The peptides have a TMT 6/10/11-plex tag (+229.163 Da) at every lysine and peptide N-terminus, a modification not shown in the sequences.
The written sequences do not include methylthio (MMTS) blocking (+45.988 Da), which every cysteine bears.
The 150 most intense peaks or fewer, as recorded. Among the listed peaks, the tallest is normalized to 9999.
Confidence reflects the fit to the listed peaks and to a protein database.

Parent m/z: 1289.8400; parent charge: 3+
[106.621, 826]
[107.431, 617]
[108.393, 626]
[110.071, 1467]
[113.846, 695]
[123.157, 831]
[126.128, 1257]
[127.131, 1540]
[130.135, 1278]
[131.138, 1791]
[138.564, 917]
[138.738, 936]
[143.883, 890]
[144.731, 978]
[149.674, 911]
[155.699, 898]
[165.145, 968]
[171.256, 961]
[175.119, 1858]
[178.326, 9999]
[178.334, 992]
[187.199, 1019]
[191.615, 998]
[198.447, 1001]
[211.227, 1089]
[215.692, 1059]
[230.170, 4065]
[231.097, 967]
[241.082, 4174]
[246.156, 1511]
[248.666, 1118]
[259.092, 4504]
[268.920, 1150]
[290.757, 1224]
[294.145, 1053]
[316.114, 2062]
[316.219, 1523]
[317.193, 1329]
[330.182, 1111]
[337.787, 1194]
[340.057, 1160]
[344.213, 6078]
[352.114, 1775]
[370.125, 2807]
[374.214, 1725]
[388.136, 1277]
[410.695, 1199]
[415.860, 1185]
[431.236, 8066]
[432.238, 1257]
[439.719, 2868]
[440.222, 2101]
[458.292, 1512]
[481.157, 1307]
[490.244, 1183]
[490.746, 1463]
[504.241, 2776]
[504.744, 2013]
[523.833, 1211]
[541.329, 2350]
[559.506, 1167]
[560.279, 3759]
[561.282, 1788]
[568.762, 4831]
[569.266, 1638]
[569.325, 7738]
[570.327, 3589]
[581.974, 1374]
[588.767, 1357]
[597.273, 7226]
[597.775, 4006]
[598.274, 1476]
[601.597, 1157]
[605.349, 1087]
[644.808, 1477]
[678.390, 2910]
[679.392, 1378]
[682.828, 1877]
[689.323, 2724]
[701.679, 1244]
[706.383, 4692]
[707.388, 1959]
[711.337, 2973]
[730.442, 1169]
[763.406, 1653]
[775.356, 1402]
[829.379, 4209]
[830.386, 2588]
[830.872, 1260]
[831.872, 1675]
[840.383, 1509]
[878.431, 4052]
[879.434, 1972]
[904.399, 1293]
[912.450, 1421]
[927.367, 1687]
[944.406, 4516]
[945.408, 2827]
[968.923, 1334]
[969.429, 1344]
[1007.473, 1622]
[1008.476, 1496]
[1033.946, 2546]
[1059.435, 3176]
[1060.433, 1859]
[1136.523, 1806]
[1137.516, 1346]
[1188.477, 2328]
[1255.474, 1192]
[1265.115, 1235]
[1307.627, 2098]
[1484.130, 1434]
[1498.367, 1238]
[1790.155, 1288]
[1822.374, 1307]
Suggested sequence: NPQHGDEEGLGGEEEEEEEEEEDDS(ph)AEEGGAAR
ID confidence: very strong, 99%
Precursor mass error: +2.8 ppm
Explained intensity: 66%
Cleavages seen: 18 of 32
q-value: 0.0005
Protein match: Lysine-specific demethylase 2A (Kdm2a, P59997)
Residues: 844-876
Protein's organism: Mus musculus
Measured neutral mass: 3866.498 Da
Peak assignments: 110.071 immonium H, 126.128 reporter ion, 127.131 reporter ion, 130.135 reporter ion, 131.138 reporter ion, 175.119 y(1), 230.170 intact tag, 231.097 internal EE-CO, 241.082 internal EE-H2O, 246.156 y(2), 259.092 internal EE, 316.114 internal EEG, 316.219 a(1), 317.193 y(3), 344.213 b(1), 370.125 internal EEE-H2O, 374.214 y(4), 388.136 internal EEE, 431.236 y(5), 432.238 y(5) isotope, 439.719 b(6)++, 440.222 b(6)++ isotope, 504.241 b(7)++, 504.744 b(7)++ isotope, 541.329 a(3), 560.279 y(6), 561.282 y(6) isotope, 568.762 b(8)++, 569.266 b(8)++ isotope, 569.325 b(3), 570.327 b(3) isotope, 597.273 b(9)++, 597.775 b(9)++ isotope, 598.274 b(9)++ 2nd isotope, 644.808 b(10)-H2O++, 678.390 a(4), 679.392 a(4) isotope, 689.323 y(7), 706.383 b(4), 707.388 b(4) isotope, 763.406 b(5), 775.356 b(13)++, 829.379 y(9)-H3PO4, 830.386 y(9)-H3PO4 isotope, 830.872 b(14)-H2O++, 878.431 b(6), 879.434 b(6) isotope, 904.399 b(15)++, 944.406 y(10)-H3PO4, 945.408 y(10)-H3PO4 isotope, 968.923 b(16)++, 969.429 b(16)++ isotope, 1007.473 b(7), 1008.476 b(7) isotope, 1059.435 y(11)-H3PO4, 1060.433 y(11)-H3PO4 isotope, 1136.523 b(8), 1188.477 y(12)-H3PO4

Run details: The sample originates from Mus musculus. Experimental condition: strain: C57BL/6J; material: quadriceps muscle; extract: TiO2 phosphopeptide enrichment (acetyl-lysine flow-through); sex: male; mixed groups: young, aged, aged + Corylin, pooled reference. Proteins were subjected to digestion with trypsin. What were the spectra measured on? Orbitrap Fusion Lumos.